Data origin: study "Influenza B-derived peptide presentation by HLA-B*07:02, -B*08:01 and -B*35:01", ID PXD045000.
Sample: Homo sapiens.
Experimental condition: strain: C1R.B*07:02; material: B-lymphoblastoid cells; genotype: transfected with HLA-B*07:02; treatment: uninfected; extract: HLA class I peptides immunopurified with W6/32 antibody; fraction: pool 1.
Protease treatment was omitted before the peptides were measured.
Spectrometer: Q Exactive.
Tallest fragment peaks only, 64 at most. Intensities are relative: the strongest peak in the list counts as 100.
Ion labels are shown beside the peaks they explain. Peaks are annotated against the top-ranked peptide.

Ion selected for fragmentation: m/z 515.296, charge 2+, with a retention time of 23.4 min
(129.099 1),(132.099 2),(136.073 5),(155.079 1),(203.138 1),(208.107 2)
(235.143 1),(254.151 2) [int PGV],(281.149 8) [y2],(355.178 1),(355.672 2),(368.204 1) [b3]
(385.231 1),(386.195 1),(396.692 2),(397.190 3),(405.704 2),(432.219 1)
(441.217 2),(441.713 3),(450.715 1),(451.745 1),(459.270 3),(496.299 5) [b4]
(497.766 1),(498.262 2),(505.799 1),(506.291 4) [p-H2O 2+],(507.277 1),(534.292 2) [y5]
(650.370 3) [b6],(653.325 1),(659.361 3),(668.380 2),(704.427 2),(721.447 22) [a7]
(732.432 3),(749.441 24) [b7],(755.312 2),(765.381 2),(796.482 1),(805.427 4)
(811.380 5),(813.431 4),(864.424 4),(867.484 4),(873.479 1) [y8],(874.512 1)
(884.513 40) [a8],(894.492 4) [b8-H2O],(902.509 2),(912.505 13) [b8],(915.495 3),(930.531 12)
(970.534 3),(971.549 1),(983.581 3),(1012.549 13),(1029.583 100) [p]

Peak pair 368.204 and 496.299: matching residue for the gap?
With a residue mass of 128.095, lysine (K) matches the gap of 128.095.

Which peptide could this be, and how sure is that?
RPNKPGVYV
Conf.: secure, 99%

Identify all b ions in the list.
b3, b4, b6, b7 and b8.

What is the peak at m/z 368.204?
It is b3 at m/z 368.204: the first 3 residues (RPN), charge 1+.

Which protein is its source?
Plasminogen (PLG, P00747), residues 786 to 794.

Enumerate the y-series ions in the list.
y2, y5 and y8.